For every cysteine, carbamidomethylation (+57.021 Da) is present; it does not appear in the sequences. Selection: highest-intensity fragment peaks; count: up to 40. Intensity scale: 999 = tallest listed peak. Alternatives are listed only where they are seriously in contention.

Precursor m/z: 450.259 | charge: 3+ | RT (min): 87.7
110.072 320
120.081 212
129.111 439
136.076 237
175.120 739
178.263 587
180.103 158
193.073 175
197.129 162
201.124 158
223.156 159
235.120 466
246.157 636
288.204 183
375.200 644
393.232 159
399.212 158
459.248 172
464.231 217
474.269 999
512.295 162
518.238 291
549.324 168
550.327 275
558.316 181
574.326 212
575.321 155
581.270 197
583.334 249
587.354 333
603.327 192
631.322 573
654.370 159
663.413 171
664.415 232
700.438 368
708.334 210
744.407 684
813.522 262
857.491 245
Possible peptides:
* ETAPHILIVEAR [99%]
Formula: C60H101N17O18 | Explained intensity: 53% | Bonds covered: 7 of 11 | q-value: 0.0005 | From protein: 6,7-dimethyl-8-ribityllumazine synthase (ribH1, Q2KA08) | Species: Rhizobium etli
Peak annotations:
474.269  y4
175.120  y1
744.407  b7-H2O
375.200  y3
246.157  y2
631.322  b6-H2O
235.120  int(PH)
700.438  y6
587.354  y5
110.072  imm. H
518.238  b5-H2O
813.522  y7
857.491  b8-H2O

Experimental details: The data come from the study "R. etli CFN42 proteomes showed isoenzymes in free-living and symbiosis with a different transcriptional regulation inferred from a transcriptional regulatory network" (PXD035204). The sample comes from Rhizobium etli CFN 42. Experimental condition: strain: CFN42; material: bacteroids from root nodules; setting: symbiosis with Phaseolus vulgaris; time: 18 days post-inoculation. Protease for the digest: trypsin. Spectra were acquired by HCD fragmentation; the instrument was LTQ.